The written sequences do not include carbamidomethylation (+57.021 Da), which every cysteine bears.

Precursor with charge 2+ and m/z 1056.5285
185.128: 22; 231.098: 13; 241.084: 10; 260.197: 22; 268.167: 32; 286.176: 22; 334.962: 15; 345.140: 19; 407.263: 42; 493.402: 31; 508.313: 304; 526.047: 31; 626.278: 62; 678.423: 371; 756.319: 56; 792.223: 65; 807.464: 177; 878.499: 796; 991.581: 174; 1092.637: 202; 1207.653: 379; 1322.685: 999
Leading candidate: ALTENNFDDTIAEGITFIK
Certainty: very strong
Molecular formula: C94H146N22O33
Theoretical neutral mass: 2111.0423 Da
Mass error: +0.1 ppm
Bonds covered: 12 of 18
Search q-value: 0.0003
Species: Homo sapiens
Explained peaks: 185.13 [b2], 231.10 [internal TE], 260.20 [y2], 268.17 [b3-H2O], 286.18 [b3], 345.14 [internal TEN], 407.26 [y3], 508.31 [y4], 626.28 [b6-NH3], 678.42 [y6], 807.46 [y7], 878.50 [y8], 991.58 [y9], 1092.64 [y10], 1207.65 [y11], 1322.69 [y12]

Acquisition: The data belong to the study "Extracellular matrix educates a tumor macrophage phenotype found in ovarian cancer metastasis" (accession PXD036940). Sample source (organism): Homo sapiens. Recorded for this sample: clinical group: ovarian cancer metastasis; extract: ECM enrichment, urea solubilization, trypsin digest. Peptides were generated by digestion with trypsin. Acquired on Q Exactive.